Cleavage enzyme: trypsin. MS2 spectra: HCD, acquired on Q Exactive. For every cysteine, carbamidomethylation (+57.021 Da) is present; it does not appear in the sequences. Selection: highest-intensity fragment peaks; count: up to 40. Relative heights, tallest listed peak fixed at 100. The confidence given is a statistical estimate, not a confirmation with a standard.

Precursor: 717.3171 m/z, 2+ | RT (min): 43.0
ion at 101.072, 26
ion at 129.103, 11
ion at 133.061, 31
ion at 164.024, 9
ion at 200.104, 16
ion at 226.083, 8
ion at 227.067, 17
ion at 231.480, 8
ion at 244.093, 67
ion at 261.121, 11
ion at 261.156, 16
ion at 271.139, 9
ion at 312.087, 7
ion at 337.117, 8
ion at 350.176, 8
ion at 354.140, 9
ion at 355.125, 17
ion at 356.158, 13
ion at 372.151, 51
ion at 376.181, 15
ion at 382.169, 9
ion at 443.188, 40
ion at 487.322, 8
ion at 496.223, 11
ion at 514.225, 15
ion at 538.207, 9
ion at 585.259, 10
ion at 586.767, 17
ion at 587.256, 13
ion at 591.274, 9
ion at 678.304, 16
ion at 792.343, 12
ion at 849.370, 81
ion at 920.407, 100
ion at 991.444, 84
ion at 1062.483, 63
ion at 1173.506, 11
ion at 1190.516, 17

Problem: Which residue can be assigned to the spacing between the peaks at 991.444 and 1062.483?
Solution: Difference 71.039, in line with alanine (A) (residue mass 71.037).

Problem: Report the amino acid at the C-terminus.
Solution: Lysine [K].

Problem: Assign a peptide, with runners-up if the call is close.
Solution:
  DQQAAAGNSSQDNK, 0.99

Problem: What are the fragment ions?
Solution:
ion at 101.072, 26 imm Q
ion at 129.103, 11 y1-H2O
ion at 133.061, 31 unassigned
ion at 164.024, 9 unassigned
ion at 200.104, 16 internal QA
ion at 226.083, 8 b2-H2O
ion at 227.067, 17 b2-NH3
ion at 231.480, 8 unassigned
ion at 244.093, 67 b2
ion at 261.121, 11 unassigned
ion at 261.156, 16 y2
ion at 271.139, 9 internal QAA
ion at 312.087, 7 unassigned
ion at 337.117, 8 unassigned
ion at 350.176, 8 unassigned
ion at 354.140, 9 b3-H2O
ion at 355.125, 17 b3-NH3
ion at 356.158, 13 unassigned
ion at 372.151, 51 b3
ion at 376.181, 15 y3
ion at 382.169, 9 unassigned
ion at 443.188, 40 b4
ion at 487.322, 8 unassigned
ion at 496.223, 11 y10^2
ion at 514.225, 15 b5
ion at 538.207, 9 unassigned
ion at 585.259, 10 b6
ion at 586.767, 17 y12-H2O^2
ion at 587.256, 13 y12-NH3^2
ion at 591.274, 9 y5
ion at 678.304, 16 y6
ion at 792.343, 12 y7
ion at 849.370, 81 y8
ion at 920.407, 100 y9
ion at 991.444, 84 y10
ion at 1062.483, 63 y11
ion at 1173.506, 11 y12-NH3
ion at 1190.516, 17 unassigned

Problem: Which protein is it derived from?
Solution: Deadenylation-dependent mRNA-decapping factor PAT1 (PAT1, P25644), residues 373 to 386.

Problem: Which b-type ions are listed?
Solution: b2, b3, b4, b5 and b6.

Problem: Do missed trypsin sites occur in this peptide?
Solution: No.

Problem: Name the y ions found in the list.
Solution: y2, y3, y5, y6, y7, y8, y9, y10 and y11.